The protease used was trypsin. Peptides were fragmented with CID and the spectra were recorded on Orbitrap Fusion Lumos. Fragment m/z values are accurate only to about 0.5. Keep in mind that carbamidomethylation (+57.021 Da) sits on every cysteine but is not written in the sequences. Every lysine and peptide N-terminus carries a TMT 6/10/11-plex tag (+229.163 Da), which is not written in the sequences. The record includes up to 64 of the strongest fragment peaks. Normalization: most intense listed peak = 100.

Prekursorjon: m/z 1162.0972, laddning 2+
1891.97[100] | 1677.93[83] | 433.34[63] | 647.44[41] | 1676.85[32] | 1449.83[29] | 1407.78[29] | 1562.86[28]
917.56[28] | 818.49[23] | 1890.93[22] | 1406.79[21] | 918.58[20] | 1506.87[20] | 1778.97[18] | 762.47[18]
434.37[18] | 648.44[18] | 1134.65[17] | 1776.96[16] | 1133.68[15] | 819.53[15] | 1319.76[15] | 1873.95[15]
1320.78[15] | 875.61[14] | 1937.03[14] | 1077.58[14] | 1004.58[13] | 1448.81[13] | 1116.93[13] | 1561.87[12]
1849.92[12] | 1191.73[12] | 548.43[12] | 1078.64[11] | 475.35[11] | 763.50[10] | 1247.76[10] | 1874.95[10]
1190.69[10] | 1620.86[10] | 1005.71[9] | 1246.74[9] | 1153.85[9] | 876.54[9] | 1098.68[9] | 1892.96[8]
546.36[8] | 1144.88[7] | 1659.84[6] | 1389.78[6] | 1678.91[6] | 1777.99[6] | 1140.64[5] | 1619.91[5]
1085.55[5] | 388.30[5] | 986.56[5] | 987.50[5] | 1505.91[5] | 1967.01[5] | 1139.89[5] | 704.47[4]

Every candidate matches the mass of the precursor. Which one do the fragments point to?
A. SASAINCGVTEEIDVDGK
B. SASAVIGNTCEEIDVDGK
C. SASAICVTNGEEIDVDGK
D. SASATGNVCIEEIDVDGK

Best fit: D
Matched ions (b and y): 17 for A, 18 for B, 19 for C and 25 for D.

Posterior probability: 0.99
Identified fragments: 388.30 is b2+ | 433.34 is y2+ | 434.37 is y2+ iso1 | 475.35 is b3+ | 546.36 is b4+ | 548.43 is y3+ | 647.44 is y4+ or b5+ | 704.47 is b6+ | 762.47 is y5+ | 763.50 is y5+ iso1 | 818.49 is b7+ | 819.53 is b7+ iso1 | 875.61 is y6+ | 876.54 is y6+ iso1 | 917.56 is b8+ | 918.58 is b8+ iso1 | 986.56 is y7-H2O+ | 987.50 is y7-NH3+ | 1004.58 is y7+ | 1005.71 is y7+ iso1 | 1077.58 is b9+ | 1078.64 is b9+ iso1 | 1133.68 is y8+ | 1190.69 is b10+ | 1246.74 is y9+ | 1319.76 is b11+ | 1320.78 is b11+ iso1 | 1389.78 is y10-NH3+ | 1406.79 is y10+ | 1448.81 is b12+ | 1505.91 is y11+ | 1561.87 is b13+ | 1619.91 is y12+ | 1676.85 is y13+ | 1873.95 is b16-NH3+ | 1874.95 is b16-NH3+ iso1 | 1890.93 is b16+